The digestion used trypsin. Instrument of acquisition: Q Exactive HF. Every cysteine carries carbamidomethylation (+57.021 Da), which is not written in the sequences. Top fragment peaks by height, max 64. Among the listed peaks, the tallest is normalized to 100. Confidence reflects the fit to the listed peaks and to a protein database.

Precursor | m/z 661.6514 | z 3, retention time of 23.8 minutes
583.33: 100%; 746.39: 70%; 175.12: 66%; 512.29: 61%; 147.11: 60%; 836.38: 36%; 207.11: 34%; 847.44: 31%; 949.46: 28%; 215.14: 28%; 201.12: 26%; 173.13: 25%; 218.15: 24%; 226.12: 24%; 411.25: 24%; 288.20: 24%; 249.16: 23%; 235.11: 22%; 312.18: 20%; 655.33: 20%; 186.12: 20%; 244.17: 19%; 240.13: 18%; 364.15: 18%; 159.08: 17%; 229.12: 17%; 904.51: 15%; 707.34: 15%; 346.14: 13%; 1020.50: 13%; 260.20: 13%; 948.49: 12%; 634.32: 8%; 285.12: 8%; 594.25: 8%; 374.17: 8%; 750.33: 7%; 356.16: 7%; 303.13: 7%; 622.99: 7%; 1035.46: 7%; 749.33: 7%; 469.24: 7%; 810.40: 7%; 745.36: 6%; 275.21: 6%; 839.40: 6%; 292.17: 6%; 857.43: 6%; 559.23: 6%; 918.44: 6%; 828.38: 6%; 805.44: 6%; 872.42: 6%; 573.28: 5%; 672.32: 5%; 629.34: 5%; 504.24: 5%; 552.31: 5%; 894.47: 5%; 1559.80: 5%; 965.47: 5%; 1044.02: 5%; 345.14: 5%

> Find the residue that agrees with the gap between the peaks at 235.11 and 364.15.
Spacing 129.04 -> glutamate (E), residue mass 129.04.

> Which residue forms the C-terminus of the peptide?
Arginine [R].

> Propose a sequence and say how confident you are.
FSELKEDGETTYATVHR
Match confidence: almost certain, 99%
Next best: none found

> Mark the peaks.
175.12 (y1 +R) | 312.18 (y2 +H) | 411.25 (y3 +V) | 512.29 (y4 +T) | 583.33 (y5 +A) | 292.17 (y5++) | 746.39 (y6 +Y) | 847.44 (y7 +T) | 948.49 (y8 +T) | 810.40 (y14++) | 918.44 (y16++ +SE) | 235.11 (b2 +FS) | 364.15 (b3 +E) | 1035.46 (b9) | 346.14 (b3-H2O) | 207.11 (a2) | 173.13 (internal-TV-CO) | 201.12 (internal-TV)

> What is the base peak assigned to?
It is y5 at m/z 583.33: the last 5 residues (ATVHR), charge 1+.

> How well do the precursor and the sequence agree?
Using the theoretical m/z of 661.6533, one obtains an error of -2.9 ppm.

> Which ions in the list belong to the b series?
b2, b3 and b9.